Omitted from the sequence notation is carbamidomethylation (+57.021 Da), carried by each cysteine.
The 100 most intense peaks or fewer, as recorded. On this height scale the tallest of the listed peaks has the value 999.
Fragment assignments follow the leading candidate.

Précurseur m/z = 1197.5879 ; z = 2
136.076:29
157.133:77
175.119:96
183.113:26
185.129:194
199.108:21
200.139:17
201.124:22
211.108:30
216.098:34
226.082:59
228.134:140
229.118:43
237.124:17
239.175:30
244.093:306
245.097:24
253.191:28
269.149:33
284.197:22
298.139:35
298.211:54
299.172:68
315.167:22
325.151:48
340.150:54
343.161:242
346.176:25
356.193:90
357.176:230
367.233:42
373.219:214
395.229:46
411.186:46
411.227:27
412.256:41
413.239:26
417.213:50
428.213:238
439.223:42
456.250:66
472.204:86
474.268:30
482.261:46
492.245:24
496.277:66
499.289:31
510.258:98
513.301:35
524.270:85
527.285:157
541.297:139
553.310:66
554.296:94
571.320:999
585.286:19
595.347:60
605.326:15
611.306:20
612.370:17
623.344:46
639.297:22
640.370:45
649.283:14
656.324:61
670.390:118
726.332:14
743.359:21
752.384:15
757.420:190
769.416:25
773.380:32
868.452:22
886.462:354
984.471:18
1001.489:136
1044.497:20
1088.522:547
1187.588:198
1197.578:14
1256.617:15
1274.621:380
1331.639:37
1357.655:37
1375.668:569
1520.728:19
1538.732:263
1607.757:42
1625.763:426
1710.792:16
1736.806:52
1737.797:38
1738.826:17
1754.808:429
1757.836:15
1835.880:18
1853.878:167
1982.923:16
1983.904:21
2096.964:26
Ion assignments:
m/z 175.12: y1
m/z 373.22: y3
m/z 474.27: y4
m/z 571.32: y5
m/z 670.39: y6
m/z 757.42: y7
m/z 886.46: y8
m/z 1001.49: y9
m/z 1088.52: y10
m/z 1187.59: y11
m/z 1274.62: y12
m/z 1375.67: y13
m/z 1538.73: y14
m/z 1625.76: y15
m/z 1754.81: y16
m/z 1853.88: y17
m/z 1982.92: y18
m/z 2096.96: y19
m/z 185.13: b2
m/z 298.21: b3
m/z 412.26: b4
m/z 541.30: b5
m/z 640.37: b6
m/z 769.42: b7
m/z 356.19: y3-NH3
m/z 553.31: y5-H2O
m/z 554.30: y5-NH3
m/z 868.45: y8-H2O
m/z 984.47: y9-NH3
m/z 1256.62: y12-H2O
m/z 1357.66: y13-H2O
m/z 1520.73: y14-H2O
m/z 1607.76: y15-H2O
m/z 1736.81: y16-H2O
m/z 1835.88: y17-H2O
m/z 395.23: b4-NH3
m/z 524.27: b5-NH3
m/z 623.34: b6-NH3
m/z 752.38: b7-NH3
m/z 157.13: a2
m/z 513.30: a5
m/z 612.37: a6
m/z 199.11: int. PT
m/z 200.14: int. IN-CO
m/z 201.12: int. EV-CO
m/z 211.11: int. EV-H2O
m/z 216.10: int. NE-CO
m/z 226.08: int. NE-H2O
m/z 228.13: int. IN
m/z 229.12: int. EV
m/z 244.09: int. NE
m/z 299.17: int. AIN
m/z 325.15: int. NEV-H2O
m/z 343.16: int. NEV
m/z 357.18: int. INE
m/z 428.21: int. AINE
m/z 472.20: int. NEVE
m/z 136.08: immonium Y
m/z 245.10: int. NE+i
m/z 1737.80: y16-H2O+i
Top candidate: LAINEVESYTSVSDESVPTPTR
P(correct): 0.99
PTMs: none | Calculated monoisotopic mass: 2393.1598 Da | Share of listed intensity explained: 85% | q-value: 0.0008 | Protein's organism: Spodoptera frugiperda | Observed mass: 2393.161 Da | Residues whose order the peaks leave open: L1-A2, P20-T21

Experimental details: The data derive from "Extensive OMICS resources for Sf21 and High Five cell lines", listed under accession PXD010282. Organisms in this study: Spodoptera frugiperda and Trichoplusia ni. Experimental condition: strain: Sf21; material: cells; extract: tryptic peptides, high pH reversed-phase prefractionated; method: MaxQuant Andromeda peak list, HCD FTMS. Digestion protease: trypsin. Processing: isotope clusters collapsed and converted to charge 1; other peaks left as measured.